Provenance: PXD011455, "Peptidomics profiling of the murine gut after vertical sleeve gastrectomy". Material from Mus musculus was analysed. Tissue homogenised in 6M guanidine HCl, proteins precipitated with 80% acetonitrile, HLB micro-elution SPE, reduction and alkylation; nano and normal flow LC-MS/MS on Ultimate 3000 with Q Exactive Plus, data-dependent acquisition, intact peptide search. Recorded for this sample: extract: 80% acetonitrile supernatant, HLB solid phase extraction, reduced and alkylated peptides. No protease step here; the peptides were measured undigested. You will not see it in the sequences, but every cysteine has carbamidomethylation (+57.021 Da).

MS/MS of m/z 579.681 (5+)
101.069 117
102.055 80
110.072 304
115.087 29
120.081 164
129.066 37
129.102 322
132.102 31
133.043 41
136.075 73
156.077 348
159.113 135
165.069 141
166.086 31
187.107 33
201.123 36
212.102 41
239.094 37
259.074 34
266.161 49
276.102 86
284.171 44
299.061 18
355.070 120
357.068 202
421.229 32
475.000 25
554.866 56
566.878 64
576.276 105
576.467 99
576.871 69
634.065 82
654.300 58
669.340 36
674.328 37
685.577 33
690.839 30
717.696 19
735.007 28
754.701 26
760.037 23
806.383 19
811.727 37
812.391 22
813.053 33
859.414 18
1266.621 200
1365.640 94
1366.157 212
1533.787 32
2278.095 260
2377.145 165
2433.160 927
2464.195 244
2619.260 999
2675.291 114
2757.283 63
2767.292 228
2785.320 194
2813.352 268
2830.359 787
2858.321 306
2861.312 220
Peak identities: 156.08 is y1 +H, 284.17 is y2 +K, 421.23 is y3 +H, 669.34 is y5 +TF, 754.70 is y18(3+), 2433.16 is y20 +GN, 811.73 is y20(3+), 1266.62 is y21(2+) +V, 2619.26 is y22 +S, 276.10 is b2 +M(ox)Q, 266.16 is y2-H2O, 1365.64 is y23-NH3(2+), 212.10 is b2-CH4SO, 259.07 is b2-NH3, 2675.29 is b23-CH4SO, 566.88 is parent-CH4SO(5+), 576.28 is parent-NH3(5+), 101.07 is Q immonium, 102.06 is E immonium, 110.07 is H immonium, 120.08 is F immonium, 133.04 is C(cam) immonium
Possible sequences:
- M(ox)QSVGNMRKCSTSRLLEACTFHKH	fairly confident
Modifications: oxidation on M1; Formula: C118H196N40O37S4; Calculated mass: 2893.3568 Da; Backbone bonds with an ion: 8 of 23; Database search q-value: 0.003; Precursor neutral mass: 2893.369 Da; Stretches of unproven order: M1-Q2, G5-N6, M7-C19, T20-F21